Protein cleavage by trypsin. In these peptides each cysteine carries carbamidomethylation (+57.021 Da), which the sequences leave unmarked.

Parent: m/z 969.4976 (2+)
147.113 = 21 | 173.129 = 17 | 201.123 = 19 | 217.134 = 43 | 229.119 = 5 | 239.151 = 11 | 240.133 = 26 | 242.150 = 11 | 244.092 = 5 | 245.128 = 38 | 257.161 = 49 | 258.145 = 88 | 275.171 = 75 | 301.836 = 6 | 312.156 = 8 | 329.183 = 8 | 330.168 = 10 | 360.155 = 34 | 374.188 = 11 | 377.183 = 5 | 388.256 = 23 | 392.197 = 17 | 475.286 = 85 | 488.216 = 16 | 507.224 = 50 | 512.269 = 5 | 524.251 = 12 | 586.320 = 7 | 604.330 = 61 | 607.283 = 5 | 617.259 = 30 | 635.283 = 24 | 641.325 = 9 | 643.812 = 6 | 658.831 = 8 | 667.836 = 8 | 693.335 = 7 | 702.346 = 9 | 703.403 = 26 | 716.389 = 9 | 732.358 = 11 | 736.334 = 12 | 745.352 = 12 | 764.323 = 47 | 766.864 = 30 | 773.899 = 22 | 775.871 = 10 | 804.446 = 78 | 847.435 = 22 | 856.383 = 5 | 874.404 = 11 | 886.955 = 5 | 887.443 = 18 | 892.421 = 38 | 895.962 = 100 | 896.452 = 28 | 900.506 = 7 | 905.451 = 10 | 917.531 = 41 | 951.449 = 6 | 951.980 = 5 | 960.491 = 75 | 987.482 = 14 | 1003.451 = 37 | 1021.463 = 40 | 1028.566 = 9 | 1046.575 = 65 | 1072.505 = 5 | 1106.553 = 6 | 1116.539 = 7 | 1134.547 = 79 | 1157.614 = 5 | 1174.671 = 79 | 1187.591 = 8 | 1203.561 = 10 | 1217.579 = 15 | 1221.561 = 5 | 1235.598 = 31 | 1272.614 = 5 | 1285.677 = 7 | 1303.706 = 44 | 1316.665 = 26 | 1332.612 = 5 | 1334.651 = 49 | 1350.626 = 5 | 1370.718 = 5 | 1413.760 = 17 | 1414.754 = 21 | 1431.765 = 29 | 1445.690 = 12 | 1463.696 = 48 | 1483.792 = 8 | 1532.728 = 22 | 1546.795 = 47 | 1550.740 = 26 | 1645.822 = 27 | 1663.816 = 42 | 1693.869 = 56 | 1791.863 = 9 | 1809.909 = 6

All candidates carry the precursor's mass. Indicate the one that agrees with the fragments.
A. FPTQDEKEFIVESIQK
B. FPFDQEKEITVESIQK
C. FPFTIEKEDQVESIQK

Answer: B

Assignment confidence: 0.99
Peaks accounted for: y15++ (895.962), y2-NH3 (258.145), y4 (475.286), b9 (1134.547), y10 (1174.671), y7 (804.446), precursor-H2O++ (960.491), y2 (275.171), y9 (1046.575), y5 (604.330), y14 (1693.869), b4 (507.224), y2-H2O (257.161), b11 (1334.651), b12 (1463.696), y13 (1546.795), b6 (764.323), y11 (1303.706), a2 (217.134), b14 (1663.816), y8 (917.531), b8 (1021.463), b2 (245.128), b7 (892.421), b8-H2O (1003.451), PFD internal (360.155), b10 (1235.598), PFDQE internal (617.259), b13-H2O++ (766.864), y12 (1431.765), b15++ (896.452), b14-H2O (1645.822), y6 (703.403), b11-H2O (1316.665), b13 (1550.740), b5 (635.283), y3 (388.256), y14++ (847.435), y13++ (773.899), b13-H2O (1532.728), y1 (147.113), y12-NH3 (1414.754), TV internal (201.123), b15-H2O++ (887.443), y12-H2O (1413.760), b3 (392.197), TV-CO internal (173.129), PFDQ internal (488.216), b10-H2O (1217.579), b12-H2O (1445.690), PFDQEK internal (745.352), a6 (736.334), b3-H2O (374.188), IQ internal (242.150), b12++ (732.358), b7-H2O (874.404), TVE internal (330.168), b13++ (775.871), b15 (1791.863), y12++ (716.389), y9-H2O (1028.566), b11++ (667.836), TVE-H2O internal (312.156), SIQ internal (329.183), b11-H2O++ (658.831), y5-H2O (586.320), b9-H2O (1116.539), y8-NH3 (900.506), a9 (1106.553), VE internal (229.119), a5 (607.283), DQ internal (244.092), y15-H2O++ (886.955)